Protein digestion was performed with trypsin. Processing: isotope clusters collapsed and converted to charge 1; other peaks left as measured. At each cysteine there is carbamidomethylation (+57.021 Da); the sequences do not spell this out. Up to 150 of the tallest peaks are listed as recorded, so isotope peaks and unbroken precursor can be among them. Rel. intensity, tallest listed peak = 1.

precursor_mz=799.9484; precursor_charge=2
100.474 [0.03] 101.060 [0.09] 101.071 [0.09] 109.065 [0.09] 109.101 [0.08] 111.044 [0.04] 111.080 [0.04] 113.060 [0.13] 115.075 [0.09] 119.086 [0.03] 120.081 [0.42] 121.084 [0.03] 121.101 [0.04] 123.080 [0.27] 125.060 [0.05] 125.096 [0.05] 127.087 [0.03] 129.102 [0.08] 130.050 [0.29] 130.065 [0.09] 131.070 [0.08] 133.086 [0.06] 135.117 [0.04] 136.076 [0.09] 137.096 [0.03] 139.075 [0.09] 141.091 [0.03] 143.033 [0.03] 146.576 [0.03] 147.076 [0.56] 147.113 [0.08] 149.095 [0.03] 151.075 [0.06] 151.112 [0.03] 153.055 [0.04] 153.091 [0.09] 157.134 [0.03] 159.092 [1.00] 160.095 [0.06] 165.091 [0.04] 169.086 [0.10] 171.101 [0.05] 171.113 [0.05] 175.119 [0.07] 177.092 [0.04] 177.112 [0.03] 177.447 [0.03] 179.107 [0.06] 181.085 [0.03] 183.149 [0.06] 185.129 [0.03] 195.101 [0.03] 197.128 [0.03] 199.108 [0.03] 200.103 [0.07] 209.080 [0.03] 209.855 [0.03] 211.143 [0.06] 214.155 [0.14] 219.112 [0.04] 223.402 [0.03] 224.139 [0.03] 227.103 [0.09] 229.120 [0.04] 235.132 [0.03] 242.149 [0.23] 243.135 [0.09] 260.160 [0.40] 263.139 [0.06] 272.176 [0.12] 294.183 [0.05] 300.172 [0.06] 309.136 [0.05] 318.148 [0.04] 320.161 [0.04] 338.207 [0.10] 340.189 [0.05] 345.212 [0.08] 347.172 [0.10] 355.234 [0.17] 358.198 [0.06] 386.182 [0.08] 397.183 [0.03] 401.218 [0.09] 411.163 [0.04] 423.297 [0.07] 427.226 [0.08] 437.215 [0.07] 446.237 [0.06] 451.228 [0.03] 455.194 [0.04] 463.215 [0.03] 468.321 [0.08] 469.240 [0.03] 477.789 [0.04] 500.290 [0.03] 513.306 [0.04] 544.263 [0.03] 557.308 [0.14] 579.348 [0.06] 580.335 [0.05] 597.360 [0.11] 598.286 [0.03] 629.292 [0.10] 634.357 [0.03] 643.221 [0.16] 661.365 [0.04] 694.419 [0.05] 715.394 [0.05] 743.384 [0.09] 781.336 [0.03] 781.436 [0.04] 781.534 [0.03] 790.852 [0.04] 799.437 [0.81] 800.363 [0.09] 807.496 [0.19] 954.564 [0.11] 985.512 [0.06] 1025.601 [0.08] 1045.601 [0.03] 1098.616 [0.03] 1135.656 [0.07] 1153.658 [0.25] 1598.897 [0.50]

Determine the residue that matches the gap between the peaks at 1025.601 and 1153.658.
With a residue mass of 128.059, glutamine (Q) matches the gap of 128.057.

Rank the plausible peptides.
QILIEPIFAQWIQ
Chance of being right: 95%

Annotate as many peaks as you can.
101.07 is a1, 120.08 is imm. F, 121.08 is imm. F M+1, 130.05 is y1-NH3, 147.08 is y1, 159.09 is imm. W, 160.10 is imm. W M+1, 183.15 is int. PI-CO, 199.11 is int. EP-CO, 200.10 is int. AQ, 211.14 is int. PI, 214.16 is a2, 219.11 is int. FA, 224.14 is b2-H2O, 227.10 is int. EP, 242.15 is b2, 243.14 is y2-NH3, 260.16 is y2, 272.18 is int. WI-CO, 300.17 is int. WI, 338.21 is b3-NH3, 347.17 is int. FAQ, 355.23 is b3, 386.18 is int. AQW, 446.24 is y3, 468.32 is b4, 557.31 is int. PIFAQ, 579.35 is b5-H2O, 580.34 is b5-NH3, 597.36 is b5, 743.38 is int. PIFAQW, 807.50 is b7, 954.56 is b8, 985.51 is y8-NH3, 1025.60 is b9, 1135.66 is b10-H2O, 1153.66 is b10, 1598.90 is parent

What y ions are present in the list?
y1, y2 and y3.